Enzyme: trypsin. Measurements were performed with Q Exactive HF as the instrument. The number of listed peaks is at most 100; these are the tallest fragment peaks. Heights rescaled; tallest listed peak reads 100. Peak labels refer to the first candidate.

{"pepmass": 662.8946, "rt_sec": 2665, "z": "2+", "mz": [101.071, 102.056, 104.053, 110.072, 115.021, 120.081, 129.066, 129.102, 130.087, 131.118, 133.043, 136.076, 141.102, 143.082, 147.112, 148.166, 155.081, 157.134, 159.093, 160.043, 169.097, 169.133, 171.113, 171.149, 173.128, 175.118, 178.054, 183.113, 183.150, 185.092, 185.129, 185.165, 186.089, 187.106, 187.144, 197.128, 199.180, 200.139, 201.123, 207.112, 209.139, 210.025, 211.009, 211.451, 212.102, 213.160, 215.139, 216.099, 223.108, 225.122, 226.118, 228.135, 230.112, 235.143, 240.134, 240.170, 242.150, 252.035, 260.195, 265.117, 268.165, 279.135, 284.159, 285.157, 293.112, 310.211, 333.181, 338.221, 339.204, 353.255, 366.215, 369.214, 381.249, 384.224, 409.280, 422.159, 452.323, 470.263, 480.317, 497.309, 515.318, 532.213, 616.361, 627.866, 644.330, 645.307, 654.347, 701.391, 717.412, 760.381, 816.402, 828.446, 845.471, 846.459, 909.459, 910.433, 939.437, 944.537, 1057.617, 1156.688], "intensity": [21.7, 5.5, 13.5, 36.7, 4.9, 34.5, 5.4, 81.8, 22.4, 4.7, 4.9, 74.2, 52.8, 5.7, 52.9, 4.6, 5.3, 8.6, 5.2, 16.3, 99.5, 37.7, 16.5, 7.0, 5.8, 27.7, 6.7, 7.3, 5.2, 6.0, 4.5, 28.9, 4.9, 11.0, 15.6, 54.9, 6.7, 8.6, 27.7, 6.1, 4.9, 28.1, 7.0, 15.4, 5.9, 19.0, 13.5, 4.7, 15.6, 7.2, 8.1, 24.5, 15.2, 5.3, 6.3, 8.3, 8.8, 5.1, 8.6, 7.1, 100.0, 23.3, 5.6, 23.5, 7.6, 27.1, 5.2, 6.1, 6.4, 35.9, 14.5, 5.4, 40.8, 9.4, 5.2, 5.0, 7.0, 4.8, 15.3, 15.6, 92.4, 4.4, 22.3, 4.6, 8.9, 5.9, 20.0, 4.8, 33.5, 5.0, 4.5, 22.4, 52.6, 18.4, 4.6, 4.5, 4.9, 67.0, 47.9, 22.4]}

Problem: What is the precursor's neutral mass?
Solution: 1323.775 Da, calculated as (m/z − 1.00728) × 2.

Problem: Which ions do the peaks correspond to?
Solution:
ion	m/z
y1 +K	147.112
y2 +L	260.195
y5 +PGT	515.318
y6 +T	616.361
y7 +T	717.412
y8 +Q	845.471
y9 +V	944.537
y10 +I	1057.617
y11 +V	1156.688
b2 +AP	169.097
b3 +V	268.165
b4 +I	381.249
b5 +V	480.317
y1-H2O	129.102
y1-NH3	130.087
y5-H2O	497.309
y8-NH3	828.446
a2	141.102
a3	240.170
a4	353.255
a5	452.323
internal PG	155.081
internal PV-CO	169.133
internal VI-CO	185.165
internal TL-CO	187.144
internal PV	197.128
internal VQ-CO	200.139
internal QT-H2O	212.102
internal VI	213.160
internal TL	215.139
internal VQ	228.135
internal QT	230.112
internal PVI	310.211
internal PGTL	369.214
internal PVIV	409.280
Q immonium	101.071

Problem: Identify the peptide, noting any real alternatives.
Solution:
* APVIVQTTPGTLK: 0.99

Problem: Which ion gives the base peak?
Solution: Identity of m/z 268.165: b3 - the first 3 residues (APV), charge 1+.

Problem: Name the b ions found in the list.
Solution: b2, b3, b4 and b5.

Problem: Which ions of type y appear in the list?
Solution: y1, y2, y5, y6, y7, y8, y9, y10 and y11.

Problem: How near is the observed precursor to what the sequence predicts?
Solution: The calculated m/z comes out at 662.8954, for an error of -1.2 ppm.